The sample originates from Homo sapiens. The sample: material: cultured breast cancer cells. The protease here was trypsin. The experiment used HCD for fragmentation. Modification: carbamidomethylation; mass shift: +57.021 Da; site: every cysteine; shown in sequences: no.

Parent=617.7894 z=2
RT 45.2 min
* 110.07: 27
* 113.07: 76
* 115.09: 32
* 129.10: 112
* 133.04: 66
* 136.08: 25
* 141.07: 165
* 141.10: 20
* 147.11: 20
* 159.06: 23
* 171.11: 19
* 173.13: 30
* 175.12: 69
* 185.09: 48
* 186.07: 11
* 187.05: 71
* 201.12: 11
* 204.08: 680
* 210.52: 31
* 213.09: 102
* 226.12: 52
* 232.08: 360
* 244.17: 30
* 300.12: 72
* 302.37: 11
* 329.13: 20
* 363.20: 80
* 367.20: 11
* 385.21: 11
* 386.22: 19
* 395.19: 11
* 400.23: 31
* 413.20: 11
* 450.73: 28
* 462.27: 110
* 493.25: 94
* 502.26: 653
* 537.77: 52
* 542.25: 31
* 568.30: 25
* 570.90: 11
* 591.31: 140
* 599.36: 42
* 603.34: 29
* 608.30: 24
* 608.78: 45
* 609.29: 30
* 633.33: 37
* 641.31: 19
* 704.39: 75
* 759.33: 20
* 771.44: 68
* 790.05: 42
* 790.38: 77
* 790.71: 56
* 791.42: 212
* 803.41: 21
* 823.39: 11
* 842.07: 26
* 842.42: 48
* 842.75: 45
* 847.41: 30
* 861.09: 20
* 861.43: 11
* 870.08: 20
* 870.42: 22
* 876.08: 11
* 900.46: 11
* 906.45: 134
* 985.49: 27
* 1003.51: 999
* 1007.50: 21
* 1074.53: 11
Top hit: CAPDSLEVSTR
Match confidence: very high
Other possibilities: -
Mods: only the fixed ones; Explained intensity: 72%; Observed mass: 1233.564 Da
Peaks accounted for: 175.12 [y1 +R], 363.20 [y3 +ST], 462.27 [y4 +V], 591.31 [y5 +E], 704.39 [y6 +L], 791.42 [y7 +S], 906.45 [y8 +D], 1003.51 [y9 +P], 502.26 [y9²⁺], 1074.53 [y10 +A], 537.77 [y10²⁺], 232.08 [b2 +CA], 329.13 [b3 +P], 985.49 [y9-H2O], 493.25 [y9-H2O²⁺], 133.04 [a1], 204.08 [a2], 608.78 [parent-H2O²⁺], 173.13 [SL-CO internal], 185.09 [PD-CO internal], 201.12 [SL internal], 213.09 [PD internal], 300.12 [PDS internal], 413.20 [PDSL internal], 542.25 [PDSLE internal]